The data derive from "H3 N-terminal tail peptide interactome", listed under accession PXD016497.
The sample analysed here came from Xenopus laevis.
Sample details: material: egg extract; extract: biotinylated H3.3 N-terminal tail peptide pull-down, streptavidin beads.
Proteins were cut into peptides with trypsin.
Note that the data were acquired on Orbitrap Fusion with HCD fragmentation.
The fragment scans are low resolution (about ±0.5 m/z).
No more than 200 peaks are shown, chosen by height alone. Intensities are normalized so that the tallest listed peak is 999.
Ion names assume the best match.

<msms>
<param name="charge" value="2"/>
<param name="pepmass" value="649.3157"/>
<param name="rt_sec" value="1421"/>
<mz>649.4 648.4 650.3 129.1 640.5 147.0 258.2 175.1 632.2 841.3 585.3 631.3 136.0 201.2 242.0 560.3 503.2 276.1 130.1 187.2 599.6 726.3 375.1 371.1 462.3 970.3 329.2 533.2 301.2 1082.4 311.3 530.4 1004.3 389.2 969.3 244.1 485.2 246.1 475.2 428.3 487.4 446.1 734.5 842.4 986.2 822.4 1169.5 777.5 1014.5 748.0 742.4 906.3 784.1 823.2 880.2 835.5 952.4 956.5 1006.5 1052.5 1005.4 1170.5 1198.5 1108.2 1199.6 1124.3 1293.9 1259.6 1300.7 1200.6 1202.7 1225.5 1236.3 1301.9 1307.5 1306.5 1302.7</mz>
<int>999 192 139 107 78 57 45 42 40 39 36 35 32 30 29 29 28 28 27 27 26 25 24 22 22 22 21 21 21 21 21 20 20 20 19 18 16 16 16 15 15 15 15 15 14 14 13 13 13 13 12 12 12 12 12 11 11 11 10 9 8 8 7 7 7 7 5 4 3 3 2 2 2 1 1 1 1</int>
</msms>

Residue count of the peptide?
Its length is 11 residues.

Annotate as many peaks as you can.
* 129.1 = y1-H2O+
* 640.5 = precursor-H2O++
* 147.0 = y1+
* 841.3 = y7+
* 585.3 = y10++
* 136.0 = immonium Y
* 276.1 = y2+
* 726.3 = y6+
* 375.1 = y3+
* 462.3 = y4+
* 329.2 = b3+
* 301.2 = a3+
* 1082.4 = y9+
* 1004.3 = b9-H2O+
* 969.3 = y8+
* 485.2 = y8++
* 842.4 = y7+ 13C
* 1169.5 = y10+
* 906.3 = b8-NH3+
* 952.4 = y8-NH3+
* 1170.5 = y10+ 13C

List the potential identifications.
QSLQDTYSVEK, 0.99

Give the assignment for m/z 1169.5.
The ion at m/z 1169.5 is y10+, corresponding to the last 10 residues (SLQDTYSVEK), charge 1+.

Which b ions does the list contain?
b3.